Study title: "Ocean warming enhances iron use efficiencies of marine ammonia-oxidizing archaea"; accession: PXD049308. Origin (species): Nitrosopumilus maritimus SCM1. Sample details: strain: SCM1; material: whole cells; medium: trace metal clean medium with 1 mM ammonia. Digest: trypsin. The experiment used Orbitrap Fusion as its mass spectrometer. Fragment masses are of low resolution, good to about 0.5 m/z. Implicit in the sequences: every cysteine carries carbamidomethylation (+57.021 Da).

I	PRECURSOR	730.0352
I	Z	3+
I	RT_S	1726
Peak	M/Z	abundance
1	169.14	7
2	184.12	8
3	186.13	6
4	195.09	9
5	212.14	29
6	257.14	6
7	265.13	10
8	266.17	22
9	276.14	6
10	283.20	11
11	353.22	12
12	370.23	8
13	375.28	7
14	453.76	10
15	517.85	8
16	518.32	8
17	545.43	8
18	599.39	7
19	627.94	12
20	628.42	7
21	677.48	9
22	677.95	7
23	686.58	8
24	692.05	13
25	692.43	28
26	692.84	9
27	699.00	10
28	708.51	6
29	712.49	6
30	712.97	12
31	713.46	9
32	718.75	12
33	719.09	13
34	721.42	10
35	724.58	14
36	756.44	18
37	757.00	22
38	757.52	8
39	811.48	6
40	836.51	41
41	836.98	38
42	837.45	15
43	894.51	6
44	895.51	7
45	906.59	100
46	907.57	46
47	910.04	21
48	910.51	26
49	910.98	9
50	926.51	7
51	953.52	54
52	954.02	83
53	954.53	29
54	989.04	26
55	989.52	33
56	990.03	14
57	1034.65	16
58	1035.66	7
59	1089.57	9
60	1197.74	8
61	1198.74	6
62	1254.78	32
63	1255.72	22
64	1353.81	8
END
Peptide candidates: {"NPASFCSAVGYKPTYGLISR": "99%"}
Bonds covered: 15 of 19
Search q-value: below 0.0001
Protein: Glutamyl-tRNA(Gln) amidotransferase subunit A (gatA, A9A1D0)
Location: 179-198
Precursor neutral mass: 2187.084 Da
Ions assigned: y8+ (906.59); y17++ (953.52); y15++ (836.51); y11+ (1254.78); b2+ (212.14); y19+++ (692.43); y18++ (989.04); b3-NH3+ (266.17); y11+ isotope (1255.72); y16++ (910.04); y14++ (756.44); y9+ (1034.65); y11++ (627.94); b4-NH3+ (353.22); y13++ (712.97); b3+ (283.20); b3-H2O+ (265.13); y8++ (453.76); b2-NH3+ (195.09); y12++ or b6+ (677.48); y10+ (1197.74); y9++ (517.85); b4+ (370.23); a2+ (184.12); y12+ (1353.81); y5+ (545.43); y9+ isotope (1035.66); y10++ (599.39); y3+ (375.28); y10+ isotope (1198.74); y6+ (708.51)